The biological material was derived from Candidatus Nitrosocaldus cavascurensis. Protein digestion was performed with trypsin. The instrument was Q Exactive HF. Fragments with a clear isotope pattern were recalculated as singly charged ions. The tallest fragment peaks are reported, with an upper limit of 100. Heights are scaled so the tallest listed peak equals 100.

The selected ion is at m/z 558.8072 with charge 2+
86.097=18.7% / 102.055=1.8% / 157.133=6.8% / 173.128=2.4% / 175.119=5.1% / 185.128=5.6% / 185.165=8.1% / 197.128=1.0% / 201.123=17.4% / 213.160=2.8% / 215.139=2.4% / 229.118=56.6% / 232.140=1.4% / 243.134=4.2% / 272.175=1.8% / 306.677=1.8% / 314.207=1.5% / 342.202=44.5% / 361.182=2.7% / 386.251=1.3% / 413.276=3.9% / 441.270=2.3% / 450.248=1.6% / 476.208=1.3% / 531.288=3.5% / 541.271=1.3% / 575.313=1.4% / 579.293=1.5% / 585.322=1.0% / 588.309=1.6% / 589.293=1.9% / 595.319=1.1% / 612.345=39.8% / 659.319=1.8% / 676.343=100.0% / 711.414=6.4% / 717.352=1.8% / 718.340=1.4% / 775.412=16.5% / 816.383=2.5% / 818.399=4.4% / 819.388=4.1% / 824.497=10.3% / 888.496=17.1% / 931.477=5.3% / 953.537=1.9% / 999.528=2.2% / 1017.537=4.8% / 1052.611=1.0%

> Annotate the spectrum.
676.34 y5, 229.12 b2, 342.20 b3, 612.35 y5-CH4SO, 86.10 Imm-L/I, 201.12 a2, 888.50 y7, 775.41 y6, 824.50 y7-CH4SO, 185.17 int(LV-CO), 711.41 y6-CH4SO, 175.12 y1, 1017.54 y8, 243.13 int(EL), 413.28 a4, 213.16 int(LV), 215.14 int(EL-CO), 441.27 b4, 999.53 y8-H2O, 953.54 y8-CH4SO, 102.06 Imm-E, 659.32 y5-NH3, 450.25 y3, 314.21 a3, 579.29 y4, 386.25 y3-CH4SO, 197.13 int(VP)

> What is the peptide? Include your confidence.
{"VELVPEM[Oxidation]KR": 0.99}

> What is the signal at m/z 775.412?
m/z 775.412, ion y6, the last 6 residues (VPEMKR), charge 1+.

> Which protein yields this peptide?
Putative S-layer domain protein (NCAV_1577, A0A2K5ASX3), residues 47 to 55.